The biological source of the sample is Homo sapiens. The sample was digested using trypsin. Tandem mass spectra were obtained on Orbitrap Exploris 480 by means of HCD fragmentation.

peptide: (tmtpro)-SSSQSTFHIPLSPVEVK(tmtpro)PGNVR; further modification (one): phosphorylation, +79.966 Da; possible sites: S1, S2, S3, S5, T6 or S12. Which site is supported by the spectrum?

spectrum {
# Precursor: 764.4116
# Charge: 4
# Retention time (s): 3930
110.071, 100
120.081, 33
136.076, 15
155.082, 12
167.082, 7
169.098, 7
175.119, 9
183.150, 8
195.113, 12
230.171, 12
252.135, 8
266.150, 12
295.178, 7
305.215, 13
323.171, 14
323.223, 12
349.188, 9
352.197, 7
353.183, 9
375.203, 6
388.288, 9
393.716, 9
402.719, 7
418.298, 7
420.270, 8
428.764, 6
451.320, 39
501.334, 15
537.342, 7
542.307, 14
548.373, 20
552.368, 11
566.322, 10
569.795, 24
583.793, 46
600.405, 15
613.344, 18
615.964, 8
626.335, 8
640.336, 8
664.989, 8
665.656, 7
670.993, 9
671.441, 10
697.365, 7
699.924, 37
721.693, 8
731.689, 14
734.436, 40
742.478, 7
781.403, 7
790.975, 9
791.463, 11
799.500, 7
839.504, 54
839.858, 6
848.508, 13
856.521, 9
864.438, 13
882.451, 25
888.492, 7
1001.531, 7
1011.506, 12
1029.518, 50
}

The site turns out to be S12: (tmtpro)-SSSQSTFHIPLS(ph)PVEVK(tmtpro)PGNVR. S12 fits b8 2+ at 583.793, b6 at 882.451 and b7 at 1029.518; the alternative, T6, fails to. Placement on S12 fits b8 2+ at 583.793, b6 at 882.451 and b7 at 1029.518; placement on S5 does not. S12, not S3, is consistent with b8 2+ at 583.793, b6 at 882.451 and b7 at 1029.518.

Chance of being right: 99%
Assignments:
imm H: 110.071
imm F: 120.081
PG internal: 155.082
y1: 175.119
cleaved tag: 305.215
y7 2+: 537.342
y5: 542.307
b8 2+: 583.793
b9 2+: 640.336
y10 2+: 699.924
y11-H3PO4 2+: 734.436
b5: 781.403
y12-H3PO4 2+: 790.975
y13-H3PO4 2+: 839.504
b6-H2O: 864.438
b6: 882.451
y13 2+: 888.492
a7: 1001.531
b7-H2O: 1011.506
b7: 1029.518